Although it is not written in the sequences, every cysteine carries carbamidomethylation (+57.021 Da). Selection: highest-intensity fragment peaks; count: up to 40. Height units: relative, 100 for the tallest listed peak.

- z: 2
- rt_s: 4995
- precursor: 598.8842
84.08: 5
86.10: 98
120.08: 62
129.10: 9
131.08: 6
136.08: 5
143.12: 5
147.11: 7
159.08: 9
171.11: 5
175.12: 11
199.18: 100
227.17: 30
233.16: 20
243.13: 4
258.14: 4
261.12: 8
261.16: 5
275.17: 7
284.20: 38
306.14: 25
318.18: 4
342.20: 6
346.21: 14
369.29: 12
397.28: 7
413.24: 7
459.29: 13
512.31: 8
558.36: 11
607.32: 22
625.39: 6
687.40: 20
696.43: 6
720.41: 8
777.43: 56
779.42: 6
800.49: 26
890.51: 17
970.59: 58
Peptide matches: {"LIGLIEVLAQK": "99%"}
Formula: C56H101N13O15 | Calculated mass: 1195.7540 Da | Error: -0.1 ppm | Intensity explained: 63% | Cleavages seen: 9 of 10 | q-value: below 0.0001 | Precursor neutral mass: 1195.754 Da
Ion assignments:
| m/z | ion |
|---|---|
| 84.08 | K-17 immonium |
| 86.10 | L/I immonium |
| 129.10 | y1-18 |
| 143.12 | internal IG-28 |
| 147.11 | y1 |
| 171.11 | internal IG |
| 199.18 | a2 |
| 227.17 | b2 |
| 243.13 | internal IE |
| 258.14 | y2-17 |
| 275.17 | y2 |
| 284.20 | b3 |
| 342.20 | internal IEV |
| 346.21 | y3 |
| 369.29 | a4 |
| 397.28 | b4 |
| 413.24 | internal GLIE |
| 459.29 | y4 |
| 558.36 | y5 |
| 687.40 | y6 |
| 800.49 | y7 |
| 970.59 | y9 |
Further peaks fit a co-eluting peptide: SAFIGLGFLDR (2+, m/z 598.33): b2 159.08, y1 175.12, b3 306.14, y5 607.32, y6 720.41, y7 777.43, y8 890.51

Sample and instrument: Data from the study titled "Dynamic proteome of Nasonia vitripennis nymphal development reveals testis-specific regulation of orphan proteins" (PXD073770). This sample is of Nasonia vitripennis origin. The enzyme used for digestion was trypsin. Source instrument: Q Exactive HF.